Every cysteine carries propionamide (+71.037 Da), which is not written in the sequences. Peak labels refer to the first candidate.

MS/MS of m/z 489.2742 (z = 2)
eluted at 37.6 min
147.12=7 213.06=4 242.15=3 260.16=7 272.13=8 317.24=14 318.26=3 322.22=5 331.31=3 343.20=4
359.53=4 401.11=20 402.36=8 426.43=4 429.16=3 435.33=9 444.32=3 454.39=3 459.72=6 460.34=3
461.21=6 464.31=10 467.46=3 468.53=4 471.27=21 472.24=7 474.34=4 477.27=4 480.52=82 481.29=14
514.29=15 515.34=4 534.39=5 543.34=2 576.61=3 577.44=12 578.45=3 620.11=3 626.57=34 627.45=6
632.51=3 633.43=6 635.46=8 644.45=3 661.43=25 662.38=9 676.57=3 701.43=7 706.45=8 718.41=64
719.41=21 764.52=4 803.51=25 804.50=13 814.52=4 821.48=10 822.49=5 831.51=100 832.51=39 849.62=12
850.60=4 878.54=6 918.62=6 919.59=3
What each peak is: 147.12 y1+ +K | 260.16 y2+ +L | 317.24 y3+ +G | 464.31 y4+ +F | 577.44 y5+ +L | 706.45 y6+ +E | 821.48 y7+ +D | 272.13 b2+ +RD | 401.11 b3+ +E | 514.29 b4+ +L | 661.43 b5+ +F | 718.41 b6+ +G | 831.51 b7+ +L | 701.43 b6-NH3+ | 814.52 b7-NH3+ | 803.51 a7+ or y7-H2O+ | 480.52 prec-H2O++ | 515.34 b4+ isotope | 578.45 y5+ isotope | 662.38 b5+ isotope | 719.41 b6+ isotope | 822.49 y7+ isotope | 832.51 b7+ isotope
Interpretation: RDELFGLK
Confidence in the match: firm, 99%
Chemical formula: C44H72N12O13
Calculated mass: 976.5342 Da
Share of listed intensity explained: 67%
Bond coverage: 7 of 7
Precursor neutral mass: 976.534 Da
Stretches of unproven order: none

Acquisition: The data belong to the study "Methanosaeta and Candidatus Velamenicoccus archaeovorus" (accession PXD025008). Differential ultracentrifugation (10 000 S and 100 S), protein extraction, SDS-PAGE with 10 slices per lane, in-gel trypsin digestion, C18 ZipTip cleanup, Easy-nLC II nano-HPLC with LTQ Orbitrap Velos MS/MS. Sample conditions: run type: fraction series; organism: Methanosaeta and Candidatus Velamenicoccus archaeovorus (enrichment culture); material: cells; medium: methanogenic medium with limonene as carbon source; fraction: gel slice 02. Enzyme: trypsin. Spectra from LTQ Orbitrap Velos, fragmentation method CID. MS2 resolution: low (0.5 m/z tolerance).